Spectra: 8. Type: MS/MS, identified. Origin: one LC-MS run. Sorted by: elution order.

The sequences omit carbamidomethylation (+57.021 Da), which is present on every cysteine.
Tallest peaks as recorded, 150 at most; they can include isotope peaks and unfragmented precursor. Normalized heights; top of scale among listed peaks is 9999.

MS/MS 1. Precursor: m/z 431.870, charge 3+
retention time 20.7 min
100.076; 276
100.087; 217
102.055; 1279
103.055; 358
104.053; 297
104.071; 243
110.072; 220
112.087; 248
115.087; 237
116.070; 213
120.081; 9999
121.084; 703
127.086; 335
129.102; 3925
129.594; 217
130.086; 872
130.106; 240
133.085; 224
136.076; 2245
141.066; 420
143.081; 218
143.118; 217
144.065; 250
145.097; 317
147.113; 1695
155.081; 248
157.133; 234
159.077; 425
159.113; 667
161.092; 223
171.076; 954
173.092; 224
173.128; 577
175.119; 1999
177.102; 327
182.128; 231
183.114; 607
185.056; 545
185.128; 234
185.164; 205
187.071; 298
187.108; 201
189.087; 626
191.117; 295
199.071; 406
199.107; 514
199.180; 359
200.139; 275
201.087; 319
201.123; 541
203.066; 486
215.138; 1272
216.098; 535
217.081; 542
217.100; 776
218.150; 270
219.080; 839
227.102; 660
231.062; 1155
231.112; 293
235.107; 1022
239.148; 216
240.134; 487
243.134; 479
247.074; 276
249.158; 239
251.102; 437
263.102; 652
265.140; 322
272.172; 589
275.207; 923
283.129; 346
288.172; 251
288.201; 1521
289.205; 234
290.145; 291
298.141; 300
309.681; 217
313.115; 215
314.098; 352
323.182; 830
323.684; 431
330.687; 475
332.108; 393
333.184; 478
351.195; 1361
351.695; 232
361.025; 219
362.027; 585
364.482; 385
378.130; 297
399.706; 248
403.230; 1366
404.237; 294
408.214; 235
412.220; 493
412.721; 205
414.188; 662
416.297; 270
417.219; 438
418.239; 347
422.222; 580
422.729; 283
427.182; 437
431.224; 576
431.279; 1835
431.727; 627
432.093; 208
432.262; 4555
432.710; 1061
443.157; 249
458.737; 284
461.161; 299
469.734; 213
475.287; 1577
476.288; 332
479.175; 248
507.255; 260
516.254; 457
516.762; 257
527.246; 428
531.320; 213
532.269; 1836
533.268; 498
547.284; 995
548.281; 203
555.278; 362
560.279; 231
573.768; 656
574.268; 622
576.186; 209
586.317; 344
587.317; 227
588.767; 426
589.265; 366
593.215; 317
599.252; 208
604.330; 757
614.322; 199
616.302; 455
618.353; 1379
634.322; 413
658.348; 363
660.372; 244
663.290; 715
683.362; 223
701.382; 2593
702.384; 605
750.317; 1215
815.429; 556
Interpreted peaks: 147.11 y1, 275.21 y2, 475.29 y4, 604.33 y5, 701.38 y6, 351.20 y6^2, 815.43 y7, 408.21 y7^2, 458.74 y8^2, 516.25 y9^2, 573.77 y10^2, 263.10 b2, 378.13 b3, 479.18 b4, 593.22 b5, 129.10 y1-H2O, 130.09 y1-NH3, 129.59 y2-NH3^2, 586.32 y5-H2O, 399.71 y7-NH3^2, 235.11 a2, 298.14 internal PEA, 314.10 internal DDT-H2O, 332.11 internal DDT, 427.18 internal PEAE, 555.28 internal PEAEK, 102.06 imm E, 120.08 imm F, 121.08 imm F iso1, 130.11 y1-H2O iso1, 351.70 y6^2 iso1, 476.29 y4 iso1, 574.27 y10^2 iso1, 587.32 y5-H2O iso1, 702.38 y6 iso1
Top candidate: FDDTNPEAEKK, probability 99%
Mods: none; Theoretical neutral mass: 1292.5885 Da; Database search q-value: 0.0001

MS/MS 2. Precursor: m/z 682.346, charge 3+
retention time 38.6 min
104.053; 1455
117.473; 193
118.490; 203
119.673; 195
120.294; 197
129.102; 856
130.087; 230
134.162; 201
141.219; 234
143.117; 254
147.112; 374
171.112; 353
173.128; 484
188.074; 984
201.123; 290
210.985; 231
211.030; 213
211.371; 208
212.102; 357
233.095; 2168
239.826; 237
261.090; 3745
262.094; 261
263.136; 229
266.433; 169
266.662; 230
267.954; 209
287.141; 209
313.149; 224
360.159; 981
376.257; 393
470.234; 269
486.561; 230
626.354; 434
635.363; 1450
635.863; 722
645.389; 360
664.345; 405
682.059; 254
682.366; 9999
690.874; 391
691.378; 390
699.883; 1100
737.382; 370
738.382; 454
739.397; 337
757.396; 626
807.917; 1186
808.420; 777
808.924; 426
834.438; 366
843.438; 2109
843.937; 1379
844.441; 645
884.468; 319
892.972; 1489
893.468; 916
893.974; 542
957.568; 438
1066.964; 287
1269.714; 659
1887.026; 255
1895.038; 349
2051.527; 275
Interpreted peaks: 147.11 y1, 376.26 y3, 957.57 y8, 1269.71 y11, 635.36 y11^2, 699.88 y12^2, 757.40 y13^2, 807.92 y14^2, 843.44 y15^2, 892.97 y16^2, 261.09 b2, 360.16 b3, 129.10 y1-H2O, 130.09 y1-NH3, 626.35 y11-H2O^2, 690.87 y12-H2O^2, 834.44 y15-H2O^2, 884.47 y16-NH3^2, 233.10 a2, 143.12 internal VA-CO, 171.11 internal VA, 212.10 internal PN, 313.15 internal PNT, 104.05 imm M, 262.09 b2 iso1, 635.86 y11^2 iso1, 691.38 y12-H2O^2 iso1, 808.42 y14^2 iso1, 808.92 y14^2 iso2, 843.94 y15^2 iso1, 844.44 y15^2 iso2, 893.47 y16^2 iso1, 893.97 y16^2 iso2
Top candidate: MEVATDEPNTPIKQDTKK, probability 99%
Mods: none; Theoretical neutral mass: 2044.0147 Da; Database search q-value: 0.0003

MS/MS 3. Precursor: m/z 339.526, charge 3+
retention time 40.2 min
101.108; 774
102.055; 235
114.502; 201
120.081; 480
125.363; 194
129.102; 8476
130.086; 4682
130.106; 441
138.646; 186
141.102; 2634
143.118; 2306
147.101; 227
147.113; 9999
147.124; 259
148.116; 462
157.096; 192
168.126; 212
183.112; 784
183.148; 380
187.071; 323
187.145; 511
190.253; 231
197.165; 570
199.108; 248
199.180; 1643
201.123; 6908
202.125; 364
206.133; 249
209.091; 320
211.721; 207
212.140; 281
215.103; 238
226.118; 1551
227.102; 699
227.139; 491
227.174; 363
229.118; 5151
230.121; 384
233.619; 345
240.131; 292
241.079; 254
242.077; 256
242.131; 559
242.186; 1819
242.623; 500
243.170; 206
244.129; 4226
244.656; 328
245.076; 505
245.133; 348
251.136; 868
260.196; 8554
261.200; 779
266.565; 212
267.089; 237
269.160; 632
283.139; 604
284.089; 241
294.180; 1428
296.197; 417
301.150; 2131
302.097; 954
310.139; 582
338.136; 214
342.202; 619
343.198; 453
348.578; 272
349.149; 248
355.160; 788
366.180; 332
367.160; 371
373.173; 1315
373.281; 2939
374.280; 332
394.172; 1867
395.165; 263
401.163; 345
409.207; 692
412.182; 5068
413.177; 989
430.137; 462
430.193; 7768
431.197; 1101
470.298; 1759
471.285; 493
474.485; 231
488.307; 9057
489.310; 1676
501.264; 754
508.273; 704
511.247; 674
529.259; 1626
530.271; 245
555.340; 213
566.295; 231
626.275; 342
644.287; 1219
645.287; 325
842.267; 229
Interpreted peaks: 147.11 y1, 260.20 y2, 373.28 y3, 187.15 y3^2, 488.31 y4, 244.66 y4^2, 244.13 b2, 373.17 b3, 430.19 b4, 529.26 b5, 644.29 b6, 129.10 y1-H2O, 130.09 y1-NH3, 242.19 y2-H2O, 243.17 y2-NH3, 470.30 y4-H2O, 471.29 y4-NH3, 226.12 b2-H2O, 227.10 b2-NH3, 355.16 b3-H2O, 412.18 b4-H2O, 511.25 b5-H2O, 626.28 b6-H2O, 101.11 a1, 501.26 a5, 157.10 internal GV, 187.07 internal EG, 199.18 internal LL-CO, 201.12 internal DL-CO, 215.10 internal VD, 227.17 internal LL, 229.12 internal DL, 245.08 internal DE, 284.09 internal DEG-H2O, 302.10 internal DEG, 342.20 internal DLL, 401.16 internal DEGV, 102.06 imm E, 130.11 y1-H2O iso1, 148.12 y1 iso1, 202.13 internal DL-CO iso1, 230.12 internal DL iso1, 245.13 b2 iso1, 261.20 y2 iso1, 431.20 b4 iso1, 489.31 y4 iso1, 645.29 b6 iso1
Top candidate: KDEGVDLLK, probability 99%
Mods: none; Theoretical neutral mass: 1015.5550 Da; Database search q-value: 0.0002

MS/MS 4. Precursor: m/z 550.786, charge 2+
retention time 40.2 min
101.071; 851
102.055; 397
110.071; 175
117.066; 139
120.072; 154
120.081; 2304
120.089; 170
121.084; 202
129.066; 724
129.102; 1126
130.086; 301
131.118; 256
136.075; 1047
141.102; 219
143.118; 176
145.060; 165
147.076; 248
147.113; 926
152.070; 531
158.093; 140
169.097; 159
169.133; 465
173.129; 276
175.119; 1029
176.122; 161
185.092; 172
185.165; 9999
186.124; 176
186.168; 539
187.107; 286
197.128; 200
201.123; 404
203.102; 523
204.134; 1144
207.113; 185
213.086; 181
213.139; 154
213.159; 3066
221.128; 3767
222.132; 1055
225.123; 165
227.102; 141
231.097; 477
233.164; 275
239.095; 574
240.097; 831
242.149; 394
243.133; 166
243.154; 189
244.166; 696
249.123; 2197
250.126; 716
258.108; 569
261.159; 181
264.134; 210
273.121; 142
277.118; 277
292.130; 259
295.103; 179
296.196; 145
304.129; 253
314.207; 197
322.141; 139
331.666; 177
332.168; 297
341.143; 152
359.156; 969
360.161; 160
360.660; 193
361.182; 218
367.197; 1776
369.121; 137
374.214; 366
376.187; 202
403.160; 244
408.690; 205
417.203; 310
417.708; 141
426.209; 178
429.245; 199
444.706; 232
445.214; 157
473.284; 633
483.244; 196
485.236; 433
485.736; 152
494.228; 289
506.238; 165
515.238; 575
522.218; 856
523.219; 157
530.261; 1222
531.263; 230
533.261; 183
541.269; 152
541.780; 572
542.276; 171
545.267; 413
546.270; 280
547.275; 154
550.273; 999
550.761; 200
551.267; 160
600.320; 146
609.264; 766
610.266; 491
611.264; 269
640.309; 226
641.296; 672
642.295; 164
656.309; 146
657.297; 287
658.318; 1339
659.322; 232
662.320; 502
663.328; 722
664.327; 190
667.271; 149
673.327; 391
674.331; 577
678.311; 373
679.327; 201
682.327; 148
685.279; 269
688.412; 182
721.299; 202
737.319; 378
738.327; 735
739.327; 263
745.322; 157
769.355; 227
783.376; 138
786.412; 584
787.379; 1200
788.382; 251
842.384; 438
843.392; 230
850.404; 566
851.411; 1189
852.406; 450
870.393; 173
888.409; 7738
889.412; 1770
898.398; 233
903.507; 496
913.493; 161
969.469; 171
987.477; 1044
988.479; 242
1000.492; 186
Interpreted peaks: 147.11 y1, 204.13 y2, 367.20 y3, 530.26 y4, 658.32 y5, 888.41 y7, 444.71 y7^2, 987.48 y8, 213.16 b2, 314.21 b3, 129.10 y1-H2O, 130.09 y1-NH3, 186.12 y2-H2O, 187.11 y2-NH3, 641.30 y5-NH3, 769.36 y6-H2O, 870.39 y7-H2O, 969.47 y8-H2O, 485.24 y8-H2O^2, 296.20 b3-H2O, 185.17 a2, 541.78 precursor-H2O^2, 173.13 internal VT-CO, 201.12 internal VT, 203.10 internal TE-CO, 213.09 internal TE-H2O, 231.10 internal TE, 240.10 internal EQ-H2O, 258.11 internal EQ, 264.13 internal QY-CO, 292.13 internal QY, 341.14 internal TEQ-H2O, 359.16 internal TEQ, 522.22 internal TEQY, 101.07 imm Q, 102.06 imm E, 136.08 imm Y, 186.17 a2 iso1, 360.16 internal TEQ iso1, 485.74 y8-H2O^2 iso1, 523.22 internal TEQY iso1, 531.26 y4 iso1, 542.28 precursor-H2O^2 iso1, 642.30 y5-NH3 iso1, 659.32 y5 iso1, 889.41 y7 iso1, 988.48 y8 iso1
Top candidate: LVTEQYYGK, probability 99%
Mods: none; Theoretical neutral mass: 1099.5550 Da; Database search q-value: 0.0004

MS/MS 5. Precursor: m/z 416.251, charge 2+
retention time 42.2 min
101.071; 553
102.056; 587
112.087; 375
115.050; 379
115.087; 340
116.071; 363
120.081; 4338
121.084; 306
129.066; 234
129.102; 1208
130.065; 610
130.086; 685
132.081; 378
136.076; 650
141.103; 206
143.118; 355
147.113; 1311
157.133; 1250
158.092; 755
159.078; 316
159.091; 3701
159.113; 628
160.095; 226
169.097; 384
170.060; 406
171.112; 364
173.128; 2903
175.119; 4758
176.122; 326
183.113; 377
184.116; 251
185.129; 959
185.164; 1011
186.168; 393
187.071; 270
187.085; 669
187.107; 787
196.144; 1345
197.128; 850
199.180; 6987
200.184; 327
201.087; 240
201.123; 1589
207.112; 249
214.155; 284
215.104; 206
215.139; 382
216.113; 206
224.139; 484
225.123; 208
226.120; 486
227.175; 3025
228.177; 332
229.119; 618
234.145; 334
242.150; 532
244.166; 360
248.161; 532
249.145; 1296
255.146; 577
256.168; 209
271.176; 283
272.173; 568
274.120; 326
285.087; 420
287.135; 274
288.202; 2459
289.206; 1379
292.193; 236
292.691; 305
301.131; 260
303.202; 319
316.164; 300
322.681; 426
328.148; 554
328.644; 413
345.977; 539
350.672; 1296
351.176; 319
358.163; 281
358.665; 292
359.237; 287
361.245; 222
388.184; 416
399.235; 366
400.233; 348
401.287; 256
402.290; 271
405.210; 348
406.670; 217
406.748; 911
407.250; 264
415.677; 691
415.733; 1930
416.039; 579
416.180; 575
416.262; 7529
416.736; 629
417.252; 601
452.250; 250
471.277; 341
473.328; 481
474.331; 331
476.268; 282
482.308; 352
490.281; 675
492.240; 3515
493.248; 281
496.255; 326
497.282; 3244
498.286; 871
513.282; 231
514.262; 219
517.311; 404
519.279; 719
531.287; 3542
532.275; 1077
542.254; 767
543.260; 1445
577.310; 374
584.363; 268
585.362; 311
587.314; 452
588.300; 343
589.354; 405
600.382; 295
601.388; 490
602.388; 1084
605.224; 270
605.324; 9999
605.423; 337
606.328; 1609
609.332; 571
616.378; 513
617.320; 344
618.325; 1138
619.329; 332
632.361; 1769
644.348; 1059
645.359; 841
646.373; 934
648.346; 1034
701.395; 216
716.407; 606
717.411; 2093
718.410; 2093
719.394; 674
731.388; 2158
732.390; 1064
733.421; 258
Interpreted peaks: 175.12 y1, 405.21 y3, 492.24 y4, 605.32 y5, 718.41 y6, 227.18 b2, 158.09 y1-NH3, 287.14 y2-NH3, 388.18 y3-NH3, 587.31 y5-H2O, 588.30 y5-NH3, 199.18 a2, 102.06 imm E, 112.09 imm R-NH3, 176.12 y1 iso1, 200.18 a2 iso1, 228.18 b2 iso1, 493.25 y4 iso1, 606.33 y5 iso1
Top candidate: LLLSTER, probability 98%
Mods: none; Theoretical neutral mass: 830.4862 Da; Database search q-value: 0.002

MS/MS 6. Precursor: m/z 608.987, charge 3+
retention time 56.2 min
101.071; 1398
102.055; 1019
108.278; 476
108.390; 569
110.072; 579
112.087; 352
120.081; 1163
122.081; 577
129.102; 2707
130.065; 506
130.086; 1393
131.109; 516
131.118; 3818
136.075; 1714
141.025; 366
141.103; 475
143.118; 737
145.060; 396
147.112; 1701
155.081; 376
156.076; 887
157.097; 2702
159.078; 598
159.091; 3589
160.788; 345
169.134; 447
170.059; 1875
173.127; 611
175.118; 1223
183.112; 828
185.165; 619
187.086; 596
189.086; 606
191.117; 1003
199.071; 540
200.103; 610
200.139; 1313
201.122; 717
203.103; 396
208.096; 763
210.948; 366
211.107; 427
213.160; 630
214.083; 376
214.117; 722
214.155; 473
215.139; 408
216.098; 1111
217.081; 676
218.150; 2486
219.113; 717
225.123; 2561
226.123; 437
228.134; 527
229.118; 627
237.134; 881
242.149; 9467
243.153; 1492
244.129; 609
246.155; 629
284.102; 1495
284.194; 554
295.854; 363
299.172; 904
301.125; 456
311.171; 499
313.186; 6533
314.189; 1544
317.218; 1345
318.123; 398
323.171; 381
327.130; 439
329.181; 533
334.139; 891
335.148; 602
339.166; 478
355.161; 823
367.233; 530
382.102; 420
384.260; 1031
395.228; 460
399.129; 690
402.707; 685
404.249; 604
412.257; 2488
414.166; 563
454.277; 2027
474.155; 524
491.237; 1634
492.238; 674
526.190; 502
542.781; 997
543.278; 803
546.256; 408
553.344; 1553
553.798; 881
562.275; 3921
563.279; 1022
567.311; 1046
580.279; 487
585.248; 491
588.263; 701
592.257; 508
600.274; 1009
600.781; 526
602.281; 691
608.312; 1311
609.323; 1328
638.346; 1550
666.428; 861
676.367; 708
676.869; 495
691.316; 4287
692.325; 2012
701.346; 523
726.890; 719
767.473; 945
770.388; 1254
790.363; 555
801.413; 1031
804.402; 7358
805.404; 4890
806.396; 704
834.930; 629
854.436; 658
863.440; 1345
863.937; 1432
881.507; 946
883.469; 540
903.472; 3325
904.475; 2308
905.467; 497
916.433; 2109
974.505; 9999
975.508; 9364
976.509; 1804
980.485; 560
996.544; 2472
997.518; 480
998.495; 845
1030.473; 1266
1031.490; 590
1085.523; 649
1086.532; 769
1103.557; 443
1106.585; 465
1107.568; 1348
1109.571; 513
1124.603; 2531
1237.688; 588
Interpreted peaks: 147.11 y1, 218.15 y2, 317.22 y3, 454.28 y4, 553.34 y5, 666.43 y6, 767.47 y7, 996.54 y9, 1124.60 y10, 1237.69 y11, 676.37 y12^2, 726.89 y13^2, 834.93 y15^2, 863.44 y16^2, 157.10 b2, 244.13 b3, 588.26 b6, 701.35 b7, 804.40 b15^2, 130.09 y1-NH3, 200.14 y2-H2O, 201.12 y2-NH3, 1106.59 y10-H2O, 1107.57 y10-NH3, 553.80 y10-H2O^2, 854.44 y16-H2O^2, 355.16 b4-H2O, 129.10 a2, 311.17 internal TNI-H2O, 329.18 internal TNI, 101.07 imm Q, 102.06 imm E, 110.07 imm H, 676.87 y12^2 iso1, 863.94 y16^2 iso1
Top candidate: VGSETNIQDNTLVHVAK, probability 99%
Mods: none; Theoretical neutral mass: 1823.9377 Da; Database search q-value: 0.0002
Another precursor seems to contribute: IQAVIEAGVCR (2+, m/z 608.33): 175.12 y1, 242.15 b2, 313.19 b3, 335.15 y2, 412.26 b4, 491.24 y4, 562.28 y5, 691.32 y6, 881.51 b9, 903.47 y8, 974.51 y9

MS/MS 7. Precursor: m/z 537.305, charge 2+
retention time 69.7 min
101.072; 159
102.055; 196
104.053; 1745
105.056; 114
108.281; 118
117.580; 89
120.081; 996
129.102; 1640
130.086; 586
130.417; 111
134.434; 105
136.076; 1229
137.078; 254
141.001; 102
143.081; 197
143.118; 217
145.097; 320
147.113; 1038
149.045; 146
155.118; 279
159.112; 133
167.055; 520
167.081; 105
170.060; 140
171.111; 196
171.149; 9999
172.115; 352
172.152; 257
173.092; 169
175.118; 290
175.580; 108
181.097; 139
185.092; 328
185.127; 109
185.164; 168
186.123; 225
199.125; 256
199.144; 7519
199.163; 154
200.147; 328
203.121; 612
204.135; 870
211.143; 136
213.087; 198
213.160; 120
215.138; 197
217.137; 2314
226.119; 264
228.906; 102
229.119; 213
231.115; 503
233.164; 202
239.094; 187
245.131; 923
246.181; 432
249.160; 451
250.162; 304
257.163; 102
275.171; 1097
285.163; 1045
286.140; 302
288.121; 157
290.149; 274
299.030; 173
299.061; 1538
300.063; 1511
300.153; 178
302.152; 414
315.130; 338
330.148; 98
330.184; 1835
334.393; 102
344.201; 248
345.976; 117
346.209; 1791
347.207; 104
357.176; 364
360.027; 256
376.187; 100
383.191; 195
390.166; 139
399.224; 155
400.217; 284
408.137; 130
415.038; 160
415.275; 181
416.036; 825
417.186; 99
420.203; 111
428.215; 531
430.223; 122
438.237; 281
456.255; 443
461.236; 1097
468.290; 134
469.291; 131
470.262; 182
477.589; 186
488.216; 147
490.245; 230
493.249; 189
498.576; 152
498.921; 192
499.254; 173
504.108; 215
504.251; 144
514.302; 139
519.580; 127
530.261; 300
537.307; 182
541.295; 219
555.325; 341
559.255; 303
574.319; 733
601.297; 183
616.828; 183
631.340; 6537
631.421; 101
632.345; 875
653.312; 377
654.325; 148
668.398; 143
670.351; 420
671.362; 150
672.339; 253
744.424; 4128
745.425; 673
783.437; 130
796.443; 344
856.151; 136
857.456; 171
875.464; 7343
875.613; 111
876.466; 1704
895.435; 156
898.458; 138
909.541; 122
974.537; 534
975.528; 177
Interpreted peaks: 147.11 y1, 204.14 y2, 275.17 y3, 346.21 y4, 461.24 y5, 574.32 y6, 631.34 y7, 744.42 y8, 875.46 y9, 438.24 y9^2, 974.54 y10, 199.14 b2, 330.18 b3, 129.10 y1-H2O, 130.09 y1-NH3, 186.12 y2-H2O, 857.46 y9-H2O, 171.15 a2, 537.31 precursor^2, 143.08 internal AA, 143.12 internal LG-CO, 171.11 internal LG, 203.12 internal VM-CO, 217.14 internal ML-CO, 229.12 internal LD, 231.12 internal VM, 245.13 internal ML, 286.14 internal GLD, 300.15 internal LDA, 302.15 internal MLG, 315.13 internal DAAG, 344.20 internal VML, 357.18 internal GLDA, 399.22 internal LGLD, 104.05 imm M, 105.06 imm M iso1, 172.15 a2 iso1, 200.15 b2 iso1, 632.35 y7 iso1, 745.43 y8 iso1, 876.47 y9 iso1
Top candidate: VVMLGLDAAGK, probability 99%
Mods: none; Theoretical neutral mass: 1072.5951 Da; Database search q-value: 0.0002

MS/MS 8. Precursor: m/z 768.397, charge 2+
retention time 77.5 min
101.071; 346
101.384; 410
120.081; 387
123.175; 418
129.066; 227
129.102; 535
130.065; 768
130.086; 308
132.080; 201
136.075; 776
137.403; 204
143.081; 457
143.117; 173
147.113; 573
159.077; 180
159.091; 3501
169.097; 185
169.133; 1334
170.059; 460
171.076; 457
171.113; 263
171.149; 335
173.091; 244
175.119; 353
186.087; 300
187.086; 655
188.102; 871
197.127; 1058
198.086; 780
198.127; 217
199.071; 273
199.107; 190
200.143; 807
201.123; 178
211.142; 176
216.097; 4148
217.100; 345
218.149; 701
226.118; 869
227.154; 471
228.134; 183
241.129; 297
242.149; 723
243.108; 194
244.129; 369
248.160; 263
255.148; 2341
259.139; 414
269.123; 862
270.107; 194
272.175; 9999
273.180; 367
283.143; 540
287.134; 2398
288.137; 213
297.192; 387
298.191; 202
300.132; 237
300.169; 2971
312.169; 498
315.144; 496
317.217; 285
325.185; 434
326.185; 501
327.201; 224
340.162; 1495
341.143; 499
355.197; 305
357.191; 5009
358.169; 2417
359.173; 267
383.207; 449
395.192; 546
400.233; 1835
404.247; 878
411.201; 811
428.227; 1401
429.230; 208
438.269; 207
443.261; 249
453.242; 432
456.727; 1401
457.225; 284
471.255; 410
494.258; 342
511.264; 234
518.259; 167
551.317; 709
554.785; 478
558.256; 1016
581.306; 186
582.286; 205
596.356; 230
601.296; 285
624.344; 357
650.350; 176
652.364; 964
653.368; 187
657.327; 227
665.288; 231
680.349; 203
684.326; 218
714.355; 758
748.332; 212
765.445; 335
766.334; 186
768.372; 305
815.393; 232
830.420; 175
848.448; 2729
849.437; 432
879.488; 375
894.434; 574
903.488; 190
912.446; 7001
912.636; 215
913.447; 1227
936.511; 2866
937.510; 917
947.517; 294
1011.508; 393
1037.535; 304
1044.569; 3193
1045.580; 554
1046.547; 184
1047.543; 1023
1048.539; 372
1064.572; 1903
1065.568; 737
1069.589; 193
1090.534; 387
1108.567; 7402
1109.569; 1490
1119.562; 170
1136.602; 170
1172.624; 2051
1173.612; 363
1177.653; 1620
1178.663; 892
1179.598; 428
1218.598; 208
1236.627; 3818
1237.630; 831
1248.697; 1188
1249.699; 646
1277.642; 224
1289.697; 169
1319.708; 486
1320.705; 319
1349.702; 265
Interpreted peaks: 147.11 y1, 248.16 y2, 395.19 y3, 558.26 y4, 657.33 y5, 714.36 y6, 815.39 y7, 912.45 y8, 456.73 y8^2, 1011.51 y9, 1108.57 y10, 554.79 y10^2, 1179.60 y11, 1236.63 y12, 1349.70 y13, 300.17 b2, 357.19 b3, 428.23 b4, 624.34 b6, 129.10 y1-H2O, 130.09 y1-NH3, 494.26 y4-CH4SO, 650.35 y6-CH4SO, 848.45 y8-CH4SO, 894.43 y8-H2O, 947.52 y9-CH4SO, 1044.57 y10-CH4SO, 581.31 y11-H2O^2, 1172.62 y12-CH4SO, 1218.60 y12-H2O, 272.18 a2, 400.23 a4, 596.36 a6, 101.07 internal GA-CO, 129.07 internal GA, 143.12 internal IG-CO, 159.08 internal TG, 169.10 internal AP, 169.13 internal PV-CO, 171.11 internal IG, 197.13 internal PV, 199.11 internal PT, 226.12 internal GAP, 242.15 internal IGA, 325.19 internal GAPV, 355.20 internal VPTG, 518.26 internal PTGVY, 136.08 imm Y, 159.09 imm W, 273.18 a2 iso1, 429.23 b4 iso1, 457.23 y8^2 iso1, 913.45 y8 iso1, 1045.58 y10-CH4SO iso1, 1109.57 y10 iso1, 1237.63 y12 iso1
Top candidate: WIGAPVPTGVYM(ox)TK, probability 99%
Mods: oxidation on M12; Theoretical neutral mass: 1534.7854 Da; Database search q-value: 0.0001
Another precursor seems to contribute: NTAALQGNITFSVAK (2+, m/z 767.91): 216.10 b2, 218.15 y2, 287.13 b3, 317.22 y3, 358.17 b4, 404.25 y4, 471.26 b5, 551.32 y5, 652.36 y6, 765.45 y7, 879.49 y8, 936.51 y9, 1064.57 y10, 1177.65 y11, 1248.70 y12

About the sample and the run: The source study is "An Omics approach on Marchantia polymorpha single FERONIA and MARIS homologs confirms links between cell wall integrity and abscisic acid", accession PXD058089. Taxon: Marchantia polymorpha. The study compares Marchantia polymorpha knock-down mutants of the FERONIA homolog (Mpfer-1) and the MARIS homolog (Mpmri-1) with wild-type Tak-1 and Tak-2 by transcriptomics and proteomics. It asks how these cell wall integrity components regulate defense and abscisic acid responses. Digestion of the proteins employed trypsin. Fragmentation was carried out by HCD, with Q Exactive Plus as the instrument.